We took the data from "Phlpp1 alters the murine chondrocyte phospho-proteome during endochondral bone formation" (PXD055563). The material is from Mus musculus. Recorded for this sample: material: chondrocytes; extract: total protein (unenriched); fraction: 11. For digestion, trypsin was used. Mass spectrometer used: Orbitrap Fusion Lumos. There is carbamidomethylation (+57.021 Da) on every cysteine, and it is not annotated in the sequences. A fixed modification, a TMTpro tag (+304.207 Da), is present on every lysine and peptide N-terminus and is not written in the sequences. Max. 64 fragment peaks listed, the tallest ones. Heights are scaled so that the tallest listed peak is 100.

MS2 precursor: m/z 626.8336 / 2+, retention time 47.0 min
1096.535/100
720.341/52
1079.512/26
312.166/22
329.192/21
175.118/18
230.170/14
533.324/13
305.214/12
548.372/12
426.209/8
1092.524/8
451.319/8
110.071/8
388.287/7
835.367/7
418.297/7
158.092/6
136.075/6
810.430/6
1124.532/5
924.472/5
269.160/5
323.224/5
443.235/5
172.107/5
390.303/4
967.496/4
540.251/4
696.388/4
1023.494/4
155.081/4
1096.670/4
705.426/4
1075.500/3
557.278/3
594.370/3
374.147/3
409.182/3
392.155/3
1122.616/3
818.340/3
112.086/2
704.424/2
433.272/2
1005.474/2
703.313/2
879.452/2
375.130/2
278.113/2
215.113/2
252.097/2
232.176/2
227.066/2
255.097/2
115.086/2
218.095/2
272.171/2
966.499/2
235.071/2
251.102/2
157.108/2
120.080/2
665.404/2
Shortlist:
1. IDYNNPGR, 0.99
Formula: C48[13C]7H86N14[15N]2O17
Error: -0.5 ppm
Matched intensity: 46%
Cleavages seen: 6 of 7
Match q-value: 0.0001
Protein: CXADR-like membrane protein (Clmp, Q8R373)
Residues: 184-191
Taxon: Mus musculus
Measured neutral mass: 1251.653 Da
Annotated peaks: y1 = 175.12, y3 = 329.19, y4 = 443.24, y5 = 557.28, y6 = 720.34, y7 = 835.37, b1 = 418.30, b2 = 533.32, b3 = 696.39, b4 = 810.43, b5 = 924.47, y1-H2O = 157.11, y1-NH3 = 158.09, y2-NH3 = 215.11, y3-NH3 = 312.17, y4-NH3 = 426.21, y5-NH3 = 540.25, y6-NH3 = 703.31, y7-NH3 = 818.34, y7-H2O++ = 409.18, a1 = 390.30, internal-PG = 155.08, internal-YN = 278.11, internal-YNN = 392.16, imm(R-NH3) = 112.09, imm(Y) = 136.08, whole tag = 305.21